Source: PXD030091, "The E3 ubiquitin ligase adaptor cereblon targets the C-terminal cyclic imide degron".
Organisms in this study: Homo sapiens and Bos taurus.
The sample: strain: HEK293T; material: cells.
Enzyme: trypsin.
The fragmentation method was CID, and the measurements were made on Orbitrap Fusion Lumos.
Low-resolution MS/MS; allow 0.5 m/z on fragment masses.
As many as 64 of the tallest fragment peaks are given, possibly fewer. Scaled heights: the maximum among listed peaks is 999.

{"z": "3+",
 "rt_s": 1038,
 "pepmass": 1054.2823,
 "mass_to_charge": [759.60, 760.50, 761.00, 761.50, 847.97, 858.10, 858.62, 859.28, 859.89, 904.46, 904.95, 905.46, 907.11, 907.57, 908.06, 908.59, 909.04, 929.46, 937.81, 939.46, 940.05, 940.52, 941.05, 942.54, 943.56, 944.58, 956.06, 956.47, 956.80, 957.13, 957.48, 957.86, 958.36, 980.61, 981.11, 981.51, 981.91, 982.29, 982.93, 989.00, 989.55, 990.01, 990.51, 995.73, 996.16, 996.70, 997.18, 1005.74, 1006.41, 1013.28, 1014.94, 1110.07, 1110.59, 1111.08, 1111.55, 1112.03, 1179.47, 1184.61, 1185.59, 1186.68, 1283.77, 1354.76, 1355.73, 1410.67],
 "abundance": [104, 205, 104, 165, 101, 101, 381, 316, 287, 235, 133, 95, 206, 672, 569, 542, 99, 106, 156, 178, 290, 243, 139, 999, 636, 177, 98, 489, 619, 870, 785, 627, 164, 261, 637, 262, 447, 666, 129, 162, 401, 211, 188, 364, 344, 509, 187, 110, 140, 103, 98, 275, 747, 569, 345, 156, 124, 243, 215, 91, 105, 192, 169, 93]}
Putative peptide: [TMT6plex]-FGLAHLMALGLGPWLAVEIPDLIQK[TMT6plex]
Probability: 45%
Observed mass: 3159.825 Da
Peak identities: b16++ 939.46, y6 942.54, y6 M+1 943.56, b7-H2O 981.51, b17++ 989.00, b19++ 1110.59, y8 1184.61, y8 M+1 1185.59, y9 1283.77, y10 1354.76, y10 M+1 1355.73, b12 1410.67